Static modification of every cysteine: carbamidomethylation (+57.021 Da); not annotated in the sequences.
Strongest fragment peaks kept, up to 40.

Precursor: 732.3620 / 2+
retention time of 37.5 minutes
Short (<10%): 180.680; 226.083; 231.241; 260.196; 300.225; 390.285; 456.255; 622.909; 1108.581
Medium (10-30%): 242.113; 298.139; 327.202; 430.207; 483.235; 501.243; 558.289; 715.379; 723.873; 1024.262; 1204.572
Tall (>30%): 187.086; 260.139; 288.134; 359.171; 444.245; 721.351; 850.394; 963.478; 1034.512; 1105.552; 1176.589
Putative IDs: {"TWAAAIEYNPAEK": "near certain"}
Modifications: none; Chemical formula: C67H98N16O21; Mass error: +0.1 ppm; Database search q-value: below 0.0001; From protein: alpha-glucosidase (CTHT_0064960, G0SG42); Organism: Chaetomium thermophilum; Neutral mass: 1462.709 Da; Order not shown by the fragments: T1-W2, P10-K13
Ions assigned: a2 (260.139); y11 (1176.589); b2 (288.134); y4 (444.245); y8 (963.478); y10 (1105.552); y7 (850.394); b3 (359.171); y9 (1034.512); y6 (721.351); b5-H2O (483.235); int. PAE (298.139); b5 (501.243); b4 (430.207); y5 (558.289); int. AAAI (327.202)

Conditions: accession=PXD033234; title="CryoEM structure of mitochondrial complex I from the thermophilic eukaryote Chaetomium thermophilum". The sample derives from Thermochaetoides thermophila. For digestion, trypsin was used. The instrument was Orbitrap Fusion Lumos, and the fragmentation method was HCD.